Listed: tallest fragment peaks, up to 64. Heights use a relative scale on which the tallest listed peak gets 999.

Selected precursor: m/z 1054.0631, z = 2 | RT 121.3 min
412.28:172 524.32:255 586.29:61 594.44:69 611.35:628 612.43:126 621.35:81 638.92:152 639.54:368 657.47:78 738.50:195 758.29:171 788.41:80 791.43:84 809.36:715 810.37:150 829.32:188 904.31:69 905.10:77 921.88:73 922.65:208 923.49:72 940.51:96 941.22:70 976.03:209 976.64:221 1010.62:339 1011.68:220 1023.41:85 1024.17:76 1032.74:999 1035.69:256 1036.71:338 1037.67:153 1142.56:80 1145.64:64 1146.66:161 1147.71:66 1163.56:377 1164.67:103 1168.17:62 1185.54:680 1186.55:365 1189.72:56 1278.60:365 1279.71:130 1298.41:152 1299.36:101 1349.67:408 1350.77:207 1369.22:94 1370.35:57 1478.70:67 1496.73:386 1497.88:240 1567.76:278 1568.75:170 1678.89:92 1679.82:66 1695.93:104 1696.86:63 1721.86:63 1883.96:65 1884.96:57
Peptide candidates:
#1 VQIAQVVGESTAM(+15.99)LR(+6.02)EGYK(+6.02): low
Fragment annotation:
412.28 172 b4
524.32 255 unknown
586.29 61 unknown
594.44 69 unknown
611.35 628 a6
612.43 126 unknown
621.35 81 b6-H2O
638.92 152 unknown
639.54 368 b6
657.47 78 unknown
738.50 195 b7
758.29 171 unknown
788.41 80 unknown
791.43 84 unknown
809.36 715 unknown
810.37 150 unknown
829.32 188 unknown
904.31 69 unknown
905.10 77 unknown
921.88 73 unknown
922.65 208 unknown
923.49 72 unknown
940.51 96 y17^2
941.22 70 unknown
976.03 209 unknown
976.64 221 unknown
1010.62 339 unknown
1011.68 220 unknown
1023.41 85 unknown
1024.17 76 unknown
1032.74 999 unknown
1035.69 256 unknown
1036.71 338 unknown
1037.67 153 unknown
1142.56 80 unknown
1145.64 64 unknown
1146.66 161 unknown
1147.71 66 unknown
1163.56 377 unknown
1164.67 103 unknown
1168.17 62 unknown
1185.54 680 unknown
1186.55 365 unknown
1189.72 56 unknown
1278.60 365 unknown
1279.71 130 unknown
1298.41 152 unknown
1299.36 101 unknown
1349.67 408 unknown
1350.77 207 unknown
1369.22 94 unknown
1370.35 57 unknown
1478.70 67 unknown
1496.73 386 unknown
1497.88 240 unknown
1567.76 278 y14
1568.75 170 y14 iso1
1678.89 92 y15-NH3
1679.82 66 y15-NH3 iso1
1695.93 104 y15
1696.86 63 y15 iso1
1721.86 63 unknown
1883.96 65 unknown
1884.96 57 unknown

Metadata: The sample derives from Mus musculus. TtT/GF cells SILAC-labelled (light Arg/Lys vs 13C6 Arg/Lys); vehicle (light) mixed with TGFβ or SB431542 (heavy) samples; proteins fractionated into about 24 fractions; LC-MS/MS on LTQ Orbitrap. Conditions of this sample: strain: TtT/GF; material: cultured cells; silac mix: vehicle (light) and TGFβ (heavy); fraction: fraction 2. Digestion was done with trypsin. The peptides were measured on LTQ Orbitrap. MS2 resolution: low (0.5 m/z tolerance).